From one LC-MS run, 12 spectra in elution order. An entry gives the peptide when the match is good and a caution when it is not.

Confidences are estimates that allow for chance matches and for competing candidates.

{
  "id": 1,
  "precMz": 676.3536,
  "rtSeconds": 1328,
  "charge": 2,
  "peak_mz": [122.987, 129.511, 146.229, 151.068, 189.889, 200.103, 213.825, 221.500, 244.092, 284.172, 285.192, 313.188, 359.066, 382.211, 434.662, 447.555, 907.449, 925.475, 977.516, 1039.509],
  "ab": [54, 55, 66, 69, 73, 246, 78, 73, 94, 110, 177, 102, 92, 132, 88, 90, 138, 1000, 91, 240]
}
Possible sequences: {"AAGLNPTQSEVHK": 0.90}
Calculated mass: 1350.6892 Da | Bond coverage: 4 of 12
Peaks accounted for: {"b3": 200.103, "y2": 284.172, "a4": 285.192, "b4": 313.188, "int GLNP": 382.211, "y8": 925.475, "y9": 1039.509}

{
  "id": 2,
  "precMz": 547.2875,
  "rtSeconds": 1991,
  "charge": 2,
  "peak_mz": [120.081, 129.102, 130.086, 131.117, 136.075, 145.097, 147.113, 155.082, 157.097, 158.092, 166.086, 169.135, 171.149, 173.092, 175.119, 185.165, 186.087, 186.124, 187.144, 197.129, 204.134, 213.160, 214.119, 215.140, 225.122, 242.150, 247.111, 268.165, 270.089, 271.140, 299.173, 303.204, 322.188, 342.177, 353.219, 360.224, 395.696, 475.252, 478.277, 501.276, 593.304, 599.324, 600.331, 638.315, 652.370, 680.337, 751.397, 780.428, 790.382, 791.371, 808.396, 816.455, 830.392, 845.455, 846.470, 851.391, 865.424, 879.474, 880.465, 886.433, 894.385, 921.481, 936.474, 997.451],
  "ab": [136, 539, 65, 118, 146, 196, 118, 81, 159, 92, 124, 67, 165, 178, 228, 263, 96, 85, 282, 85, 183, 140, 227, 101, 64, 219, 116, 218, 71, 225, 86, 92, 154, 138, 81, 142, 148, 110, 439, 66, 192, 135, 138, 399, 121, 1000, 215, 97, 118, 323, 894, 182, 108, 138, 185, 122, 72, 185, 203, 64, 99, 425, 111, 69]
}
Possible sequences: {"GVNAIYDGVGK selected as M+1": 0.99}
Calculated mass: 1091.5611 Da | Bond coverage: 9 of 10
Peaks accounted for: {"a2": 129.102, "y1-NH3": 130.086, "imm(Y)": 136.075, "y1": 147.113, "b2": 157.097, "y2-H2O": 186.124, "y2": 204.134, "int GVG": 214.119, "b3": 271.140, "int NAI": 299.173, "y3": 303.204, "b4": 342.177, "y4": 360.224, "y5": 475.252, "y6": 638.315, "y7": 751.397, "y9": 936.474}

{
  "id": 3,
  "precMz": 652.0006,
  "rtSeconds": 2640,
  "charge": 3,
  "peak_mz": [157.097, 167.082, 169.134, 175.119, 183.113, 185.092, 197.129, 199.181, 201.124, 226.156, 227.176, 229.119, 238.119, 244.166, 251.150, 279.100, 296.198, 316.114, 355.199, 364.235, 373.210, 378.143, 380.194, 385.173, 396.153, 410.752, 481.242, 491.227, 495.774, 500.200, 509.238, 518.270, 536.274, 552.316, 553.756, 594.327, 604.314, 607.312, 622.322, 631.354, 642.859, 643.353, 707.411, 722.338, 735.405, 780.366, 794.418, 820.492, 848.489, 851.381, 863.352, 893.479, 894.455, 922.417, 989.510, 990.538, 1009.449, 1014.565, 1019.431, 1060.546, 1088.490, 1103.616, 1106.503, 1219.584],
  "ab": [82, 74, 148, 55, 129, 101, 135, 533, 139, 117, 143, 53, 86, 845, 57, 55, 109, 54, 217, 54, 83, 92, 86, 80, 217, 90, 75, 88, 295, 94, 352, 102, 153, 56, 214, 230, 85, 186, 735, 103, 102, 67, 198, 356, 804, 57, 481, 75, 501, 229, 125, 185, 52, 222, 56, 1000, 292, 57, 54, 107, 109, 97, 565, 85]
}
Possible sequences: {"YAMHRLNYGIIAYGSKP": 0.65}
Peaks accounted for: {"y3-H2O++": 157.097, "y2-H2O": 226.156, "y2": 244.166, "y6-H2O": 604.314, "y6": 622.322, "y7": 735.405, "y8": 848.489}

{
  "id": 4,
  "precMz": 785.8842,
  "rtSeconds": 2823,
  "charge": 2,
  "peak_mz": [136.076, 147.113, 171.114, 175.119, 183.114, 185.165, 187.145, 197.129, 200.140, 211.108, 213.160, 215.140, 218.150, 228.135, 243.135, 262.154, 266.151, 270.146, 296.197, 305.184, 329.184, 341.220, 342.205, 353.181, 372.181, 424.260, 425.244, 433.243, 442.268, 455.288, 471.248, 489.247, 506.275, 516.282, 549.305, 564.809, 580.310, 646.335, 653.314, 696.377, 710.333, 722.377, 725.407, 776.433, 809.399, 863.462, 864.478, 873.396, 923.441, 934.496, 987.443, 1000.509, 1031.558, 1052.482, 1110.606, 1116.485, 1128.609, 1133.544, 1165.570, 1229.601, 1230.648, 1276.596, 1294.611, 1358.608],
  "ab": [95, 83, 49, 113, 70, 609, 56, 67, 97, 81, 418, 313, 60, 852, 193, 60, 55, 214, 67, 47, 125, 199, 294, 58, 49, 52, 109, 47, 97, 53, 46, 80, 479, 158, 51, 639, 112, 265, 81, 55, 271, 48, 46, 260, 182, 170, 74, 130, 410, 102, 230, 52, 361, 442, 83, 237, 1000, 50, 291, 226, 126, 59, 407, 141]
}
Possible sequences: {"VIELENYGM[Oxidation]PFSR": 0.99}
Calculated mass: 1569.7497 Da | Bond coverage: 10 of 12 | Cleavage: one end was not made by the enzyme
Peaks accounted for: {"imm(Y)": 136.076, "y1": 175.119, "a2": 185.165, "b2": 213.160, "y2": 262.154, "b3": 342.205, "int ELE": 372.181, "b4": 455.288, "y4-NH3": 489.247, "y4": 506.275, "y6-CH4SO": 646.335, "y5": 653.314, "y6": 710.333, "y7-CH4SO": 809.399, "y7": 873.396, "y8-CH4SO": 923.441, "y8": 987.443, "y9-CH4SO": 1052.482, "y9": 1116.485, "y10-CH4SO": 1165.570, "y11-CH4SO": 1294.611, "y11": 1358.608}

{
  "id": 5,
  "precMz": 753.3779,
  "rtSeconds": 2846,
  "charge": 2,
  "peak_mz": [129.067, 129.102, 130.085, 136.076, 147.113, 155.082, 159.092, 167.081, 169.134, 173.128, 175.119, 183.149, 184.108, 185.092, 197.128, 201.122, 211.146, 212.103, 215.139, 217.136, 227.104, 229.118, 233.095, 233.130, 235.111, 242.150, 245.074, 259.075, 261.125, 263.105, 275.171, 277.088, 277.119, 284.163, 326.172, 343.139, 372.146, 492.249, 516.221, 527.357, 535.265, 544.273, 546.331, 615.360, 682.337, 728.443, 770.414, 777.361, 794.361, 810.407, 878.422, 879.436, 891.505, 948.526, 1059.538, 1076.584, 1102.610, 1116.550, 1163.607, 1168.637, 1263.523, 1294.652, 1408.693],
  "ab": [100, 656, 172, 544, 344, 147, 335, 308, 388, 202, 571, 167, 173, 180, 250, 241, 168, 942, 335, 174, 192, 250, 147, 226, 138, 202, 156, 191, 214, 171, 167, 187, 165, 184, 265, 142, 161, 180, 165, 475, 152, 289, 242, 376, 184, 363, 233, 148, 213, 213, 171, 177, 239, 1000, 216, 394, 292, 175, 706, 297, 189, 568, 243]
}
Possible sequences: {"PNMSQGYLAQVAAR": 0.50, "PNMSQGYIAQVAAR": 0.50}
The I/L forms fit the peaks equally well.
Peaks accounted for (best match): {"imm(Y)": 136.076, "y1": 175.119, "a2": 184.108, "b2": 212.103, "int VAA": 242.150, "b3": 343.139, "y6": 615.360, "y7": 728.443, "y8": 891.505, "y9": 948.526, "y10-NH3": 1059.538, "y10": 1076.584, "y11": 1163.607, "y12": 1294.652, "y13": 1408.693}

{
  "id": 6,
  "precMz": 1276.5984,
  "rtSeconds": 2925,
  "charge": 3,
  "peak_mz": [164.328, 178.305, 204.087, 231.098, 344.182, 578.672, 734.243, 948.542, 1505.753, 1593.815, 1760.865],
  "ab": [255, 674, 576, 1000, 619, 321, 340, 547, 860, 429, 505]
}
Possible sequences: {"TELVDGSYYSQTHNIQDDPASPNMSQGYLAQVAAR selected as M+1": 0.30, "TELVDGSYYSQTHNIQDDPASPNMSQGYIAQVAAR selected as M+1": 0.30}
The I/L forms fit the peaks equally well.
Peaks accounted for (best match): {"b2": 231.098, "b3": 344.182, "y14": 1505.753, "y17": 1760.865}

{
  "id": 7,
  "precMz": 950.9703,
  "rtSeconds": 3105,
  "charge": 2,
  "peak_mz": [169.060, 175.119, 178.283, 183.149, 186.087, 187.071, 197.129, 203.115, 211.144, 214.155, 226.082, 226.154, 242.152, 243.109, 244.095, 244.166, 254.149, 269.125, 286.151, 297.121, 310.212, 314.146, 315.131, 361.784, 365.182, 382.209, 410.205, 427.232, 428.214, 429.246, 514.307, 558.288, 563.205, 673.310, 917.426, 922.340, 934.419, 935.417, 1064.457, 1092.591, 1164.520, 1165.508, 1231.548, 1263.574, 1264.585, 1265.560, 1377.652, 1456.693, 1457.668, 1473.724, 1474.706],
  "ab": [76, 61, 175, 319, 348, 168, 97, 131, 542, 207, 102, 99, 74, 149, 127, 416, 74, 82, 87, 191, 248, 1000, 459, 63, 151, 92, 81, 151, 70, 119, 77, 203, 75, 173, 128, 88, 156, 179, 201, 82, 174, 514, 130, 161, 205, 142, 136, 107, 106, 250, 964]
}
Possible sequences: {"ANQLPLVTEFN[Deamidated]DENAPK": 0.95}
Calculated mass: 1899.9214 Da | Bond coverage: 12 of 16
Peaks accounted for: {"b2-NH3": 169.060, "int LP-CO": 183.149, "b2": 186.087, "int LP": 211.144, "int QL-CO": 214.155, "int EN-H2O": 226.082, "y2-H2O": 226.154, "int QL": 242.152, "int NQ": 243.109, "int EN": 244.095, "y2": 244.166, "a3": 286.151, "b3-NH3": 297.121, "int PLV": 310.212, "b3": 314.146, "int ENA": 315.131, "b4-NH3": 410.205, "b4": 427.232, "y4": 429.246, "y5": 558.288, "y6": 673.310, "y8": 935.417, "y9": 1064.457, "y10": 1165.508, "y11": 1264.585, "y12": 1377.652, "y13-H2O": 1456.693, "y13-NH3": 1457.668, "y13": 1474.706}

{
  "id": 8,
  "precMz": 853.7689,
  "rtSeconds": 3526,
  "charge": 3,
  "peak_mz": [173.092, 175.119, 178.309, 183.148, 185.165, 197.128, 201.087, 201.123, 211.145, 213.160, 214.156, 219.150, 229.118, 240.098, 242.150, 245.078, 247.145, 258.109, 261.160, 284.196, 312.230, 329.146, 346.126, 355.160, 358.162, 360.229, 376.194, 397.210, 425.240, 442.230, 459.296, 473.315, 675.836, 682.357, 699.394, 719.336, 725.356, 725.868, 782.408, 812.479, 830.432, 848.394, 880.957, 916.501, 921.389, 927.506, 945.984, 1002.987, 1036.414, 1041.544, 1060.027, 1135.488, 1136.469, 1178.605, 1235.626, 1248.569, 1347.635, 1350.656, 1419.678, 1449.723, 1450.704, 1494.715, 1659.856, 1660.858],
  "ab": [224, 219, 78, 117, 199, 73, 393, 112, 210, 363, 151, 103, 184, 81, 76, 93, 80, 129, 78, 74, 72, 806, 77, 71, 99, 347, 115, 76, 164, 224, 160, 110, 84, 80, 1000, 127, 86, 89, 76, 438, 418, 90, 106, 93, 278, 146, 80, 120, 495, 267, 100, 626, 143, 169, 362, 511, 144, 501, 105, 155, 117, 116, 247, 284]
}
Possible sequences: {"AQ[Deamidated]QILDETPLVDGHNDIPWQLR": 0.95}
Calculated mass: 2558.2765 Da | Bond coverage: 15 of 21
Peaks accounted for: {"a2": 173.092, "y1": 175.119, "int PL-CO": 183.148, "int LV-CO": 185.165, "b2": 201.087, "int LD-CO": 201.123, "int PL": 211.145, "int LV": 213.160, "int QI-CO": 214.156, "int LD": 229.118, "int QI": 242.150, "int DE": 245.078, "int Q[Deamidated]Q": 258.109, "b3": 329.146, "int DET": 346.126, "int LDE": 358.162, "int PLVD": 425.240, "b4": 442.230, "y11++": 675.836, "y5": 699.394, "y6": 812.479, "y14++": 830.432, "y15++": 880.957, "y7": 927.506, "y17++": 1002.987, "y8": 1041.544, "y9": 1178.605, "y10": 1235.626, "y11": 1350.656, "y12": 1449.723, "y14": 1659.856, "y14 iso1": 1660.858}

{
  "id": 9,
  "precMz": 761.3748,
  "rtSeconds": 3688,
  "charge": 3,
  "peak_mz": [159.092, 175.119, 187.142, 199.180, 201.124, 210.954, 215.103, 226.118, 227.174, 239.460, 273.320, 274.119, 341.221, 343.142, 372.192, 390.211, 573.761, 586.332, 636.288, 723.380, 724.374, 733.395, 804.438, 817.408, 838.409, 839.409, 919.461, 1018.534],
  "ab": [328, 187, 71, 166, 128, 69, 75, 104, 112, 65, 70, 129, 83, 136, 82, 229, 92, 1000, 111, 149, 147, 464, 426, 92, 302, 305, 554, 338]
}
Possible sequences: {"WSSILDDVNTMVDAFPVSQR selected as M+2": 0.90}
Calculated mass: 2279.0892 Da | Bond coverage: 8 of 19
Peaks accounted for: {"imm(W)": 159.092, "y1": 175.119, "int IL-CO": 199.180, "int SI": 201.124, "int DV": 215.103, "int IL": 227.174, "b2": 274.119, "b3-H2O": 343.142, "y3": 390.211, "y5": 586.332, "y6": 733.395, "y7": 804.438, "y8": 919.461, "y9": 1018.534}

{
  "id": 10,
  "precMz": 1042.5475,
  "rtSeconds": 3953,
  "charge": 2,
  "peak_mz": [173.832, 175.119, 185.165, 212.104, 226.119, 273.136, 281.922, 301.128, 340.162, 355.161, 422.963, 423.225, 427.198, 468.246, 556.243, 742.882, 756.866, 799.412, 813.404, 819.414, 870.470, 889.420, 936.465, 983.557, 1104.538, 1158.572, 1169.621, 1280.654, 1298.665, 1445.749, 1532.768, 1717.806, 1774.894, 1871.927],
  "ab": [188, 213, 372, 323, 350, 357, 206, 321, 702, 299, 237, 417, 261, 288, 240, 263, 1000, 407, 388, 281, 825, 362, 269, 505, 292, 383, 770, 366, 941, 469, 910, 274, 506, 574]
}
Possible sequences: {"VLPGGQSFEWLRPQEILD": 0.90}
Calculated mass: 2083.0738 Da | Bond coverage: 8 of 17 | Cleavage: one end was not made by the enzyme
Peaks accounted for: {"a2": 185.165, "int PGG": 212.104, "int PQ": 226.119, "int PGGQ": 340.162, "int PQE": 355.161, "int PQEI": 468.246, "y7": 870.470, "y16++": 936.465, "y8": 983.557, "y9": 1169.621, "y10-H2O": 1280.654, "y10": 1298.665, "y11": 1445.749, "y12": 1532.768, "y15": 1774.894, "y16": 1871.927}

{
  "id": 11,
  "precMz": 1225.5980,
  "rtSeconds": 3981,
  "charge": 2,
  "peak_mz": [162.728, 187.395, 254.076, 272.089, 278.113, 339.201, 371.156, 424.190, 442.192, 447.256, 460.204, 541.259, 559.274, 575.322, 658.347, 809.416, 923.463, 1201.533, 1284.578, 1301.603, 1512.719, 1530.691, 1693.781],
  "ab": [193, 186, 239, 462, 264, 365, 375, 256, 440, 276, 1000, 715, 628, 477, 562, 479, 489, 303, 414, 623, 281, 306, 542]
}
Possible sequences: {"DSSVAVVVYDITN[Deamidated]YNSFQQTAK": 0.60, "DSSVAVVVYDITNYN[Deamidated]SFQQTAK": 0.05}
These differ only in where the modification sits.
Peaks accounted for (best match): {"b3-H2O": 272.089, "int YN": 278.113, "b4-H2O": 371.156, "b5-H2O": 442.192, "y4": 447.256, "b5": 460.204, "b6-H2O": 541.259, "b6": 559.274, "y5": 575.322, "b7": 658.347, "y7": 809.416, "y8": 923.463, "y10": 1201.533, "y11-H2O": 1284.578, "y13-H2O": 1512.719, "y13": 1530.691, "y14": 1693.781}

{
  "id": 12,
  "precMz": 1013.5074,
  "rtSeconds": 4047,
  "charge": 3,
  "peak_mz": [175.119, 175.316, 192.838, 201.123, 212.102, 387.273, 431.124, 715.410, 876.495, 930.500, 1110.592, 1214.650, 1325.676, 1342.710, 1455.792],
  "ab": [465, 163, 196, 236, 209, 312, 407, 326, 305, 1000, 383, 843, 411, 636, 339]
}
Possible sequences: {"EGM[Oxidation]DVYDTLLTQAEIQGNISQVNDVIR selected as M+1": 0.90}
Calculated mass: 3036.4710 Da | Bond coverage: 7 of 26
Peaks accounted for: {"y1": 175.119, "int IS": 201.123, "y3": 387.273, "b4-H2O": 431.124, "y6": 715.410, "y8": 930.500, "y11": 1214.650, "y12-NH3": 1325.676, "y12": 1342.710, "y13": 1455.792}

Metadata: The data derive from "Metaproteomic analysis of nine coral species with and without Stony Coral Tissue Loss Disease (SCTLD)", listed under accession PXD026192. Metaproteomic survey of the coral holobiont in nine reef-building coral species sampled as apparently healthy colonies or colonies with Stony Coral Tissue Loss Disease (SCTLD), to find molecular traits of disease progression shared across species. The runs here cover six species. Recorded for this sample: organism: Pseudodiploria strigosa; material: coral nubbin (tissue with skeleton). The digest was prepared with trypsin. Data acquired on Orbitrap Fusion Lumos.